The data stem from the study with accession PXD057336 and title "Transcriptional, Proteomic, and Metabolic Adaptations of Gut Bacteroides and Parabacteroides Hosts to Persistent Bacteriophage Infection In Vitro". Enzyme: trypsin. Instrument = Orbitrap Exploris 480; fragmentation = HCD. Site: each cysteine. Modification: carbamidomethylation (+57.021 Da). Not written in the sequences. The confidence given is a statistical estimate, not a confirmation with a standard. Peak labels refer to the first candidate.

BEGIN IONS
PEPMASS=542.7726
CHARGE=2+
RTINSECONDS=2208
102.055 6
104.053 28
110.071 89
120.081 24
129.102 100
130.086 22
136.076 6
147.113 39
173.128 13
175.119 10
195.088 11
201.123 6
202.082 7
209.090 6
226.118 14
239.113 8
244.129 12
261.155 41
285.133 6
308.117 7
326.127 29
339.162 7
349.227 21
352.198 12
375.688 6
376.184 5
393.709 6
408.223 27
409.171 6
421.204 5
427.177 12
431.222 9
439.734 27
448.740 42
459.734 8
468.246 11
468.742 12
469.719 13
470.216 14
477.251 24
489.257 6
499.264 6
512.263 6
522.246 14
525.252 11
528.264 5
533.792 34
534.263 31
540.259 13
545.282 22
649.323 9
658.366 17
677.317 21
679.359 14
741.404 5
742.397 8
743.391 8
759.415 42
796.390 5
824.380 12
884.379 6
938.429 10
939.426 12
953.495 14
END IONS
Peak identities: 129.102 [y1-H2O]; 110.071 [imm(H)]; 759.415 [y6]; 448.740 [y7²⁺]; 261.155 [y2]; 147.113 [y1]; 534.263 [precursor-NH3²⁺]; 326.127 [b3]; 104.053 [imm(M)]; 408.223 [y3]; 439.734 [y7-H2O²⁺]; 477.251 [y8²⁺]; 120.081 [imm(F)]; 130.086 [y1-NH3]; 545.282 [y4]; 677.317 [b6]; 658.366 [y5]; 953.495 [y8]; 522.246 [b5-H2O]; 469.719 [b8²⁺]; 540.259 [b5]; 244.129 [y2-NH3]; 427.177 [b4]; 352.198 [internal HTL]; 468.742 [y8-NH3²⁺]; 824.380 [b7]; 195.088 [internal GH]; 468.246 [y8-H2O²⁺]; 938.429 [b8]; 649.323 [a6]; 239.113 [internal HT]; 339.162 [b6²⁺]; 308.117 [b3-H2O]; 285.133 [internal HF]; 512.263 [a5]; 489.257 [internal HTLH]; 499.264 [internal TLHF]; 796.390 [a7]; 741.404 [y6-H2O]
Leading candidate: MGHTLHFNK
ID confidence: 99%
Calculated mass: 1083.5284 Da
Precursor error: +2.1 ppm
Bond coverage: 8 of 8
Precursor neutral mass: 1083.531 Da
Residues whose order the peaks leave open: none